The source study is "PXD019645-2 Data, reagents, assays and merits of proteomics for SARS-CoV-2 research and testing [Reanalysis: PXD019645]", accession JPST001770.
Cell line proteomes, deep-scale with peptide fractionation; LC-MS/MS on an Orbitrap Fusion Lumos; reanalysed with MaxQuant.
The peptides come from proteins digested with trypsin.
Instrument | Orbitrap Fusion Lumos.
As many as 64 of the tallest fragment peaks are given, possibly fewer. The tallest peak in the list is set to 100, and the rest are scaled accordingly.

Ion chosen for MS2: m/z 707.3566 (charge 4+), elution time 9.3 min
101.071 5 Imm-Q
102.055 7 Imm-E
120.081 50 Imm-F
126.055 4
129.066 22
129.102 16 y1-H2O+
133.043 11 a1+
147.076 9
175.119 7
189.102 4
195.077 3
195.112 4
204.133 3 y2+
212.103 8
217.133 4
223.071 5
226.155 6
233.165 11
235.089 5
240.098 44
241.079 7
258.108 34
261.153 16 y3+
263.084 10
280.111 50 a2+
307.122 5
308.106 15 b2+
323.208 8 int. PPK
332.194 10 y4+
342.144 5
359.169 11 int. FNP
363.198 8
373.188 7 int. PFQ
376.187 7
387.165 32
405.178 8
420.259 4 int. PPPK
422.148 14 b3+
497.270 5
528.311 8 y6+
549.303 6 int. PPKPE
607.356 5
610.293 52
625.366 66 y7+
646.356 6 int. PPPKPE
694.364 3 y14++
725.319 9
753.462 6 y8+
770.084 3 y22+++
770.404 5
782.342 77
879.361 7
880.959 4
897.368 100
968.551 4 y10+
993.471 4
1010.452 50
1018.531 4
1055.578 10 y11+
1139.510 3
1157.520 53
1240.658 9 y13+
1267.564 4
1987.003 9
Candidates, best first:
- C[Carbamidomethyl]FNPPPKPEPFQFGQSSQKPPVAGGK [99%]
Mods: carbamidomethylation on C1
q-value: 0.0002